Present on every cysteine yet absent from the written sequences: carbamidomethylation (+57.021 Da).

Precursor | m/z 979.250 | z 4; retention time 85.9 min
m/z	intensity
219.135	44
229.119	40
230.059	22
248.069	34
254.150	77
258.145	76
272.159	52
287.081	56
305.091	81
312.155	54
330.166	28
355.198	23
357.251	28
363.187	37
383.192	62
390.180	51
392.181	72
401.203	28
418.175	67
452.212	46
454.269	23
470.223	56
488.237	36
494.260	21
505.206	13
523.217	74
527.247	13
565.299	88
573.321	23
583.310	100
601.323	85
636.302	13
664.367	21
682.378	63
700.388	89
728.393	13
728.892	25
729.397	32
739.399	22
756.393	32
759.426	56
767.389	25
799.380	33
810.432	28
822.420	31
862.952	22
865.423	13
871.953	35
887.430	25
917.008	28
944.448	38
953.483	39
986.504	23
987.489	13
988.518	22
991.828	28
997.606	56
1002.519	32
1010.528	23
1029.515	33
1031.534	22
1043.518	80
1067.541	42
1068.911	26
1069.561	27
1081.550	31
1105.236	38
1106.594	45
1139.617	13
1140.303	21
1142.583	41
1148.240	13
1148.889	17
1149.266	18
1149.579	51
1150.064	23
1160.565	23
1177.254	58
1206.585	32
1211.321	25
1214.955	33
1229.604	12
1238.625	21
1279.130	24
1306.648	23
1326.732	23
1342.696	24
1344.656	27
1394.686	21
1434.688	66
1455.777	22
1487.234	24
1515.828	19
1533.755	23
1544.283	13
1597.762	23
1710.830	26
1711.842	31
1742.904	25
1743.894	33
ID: LSALSEAGVIWVMTHDSIGQGEDGPTHQPIEVLASLR (90%)
Modified residues: none | Theoretical neutral mass: 3912.9680 Da | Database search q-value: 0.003 | Protein: Transketolase (tktA, P73282) | Location: 453-489 | Protein's organism: Synechocystis sp. | Measured neutral mass: 3912.971 Da
What each peak is:
ion	m/z
b3-H2O	254.150
internal-SIG	258.145
b3	272.159
internal-LSE-H2O	312.155
internal-LSE	330.166
internal-ALSE	401.203
b5-H2O	454.269
a6	573.321
b6-H2O	583.310
b6	601.323
y12²⁺	682.378
y14²⁺	759.426
b9-H2O	810.432
y27³⁺	991.828
y9	997.606
y19²⁺	1002.519
y28³⁺	1029.515
y30³⁺	1081.550
y31³⁺	1105.236
y32³⁺	1148.240
y33³⁺	1177.254
y34³⁺	1214.955
y35³⁺	1238.625
y24²⁺	1279.130
y25²⁺	1344.656
y27²⁺	1487.234
b16	1710.830
b16 13C	1711.842
y16-H2O	1743.894

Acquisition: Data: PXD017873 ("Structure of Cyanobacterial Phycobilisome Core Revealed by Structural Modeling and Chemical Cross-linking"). Sample origin: Synechocystis sp. PCC 6803 substr. GT-S. Recorded for this sample: treatment: BS3 chemical cross-linking. Enzymatic digestion was performed using trypsin. For these measurements the instrument was Q Exactive HF.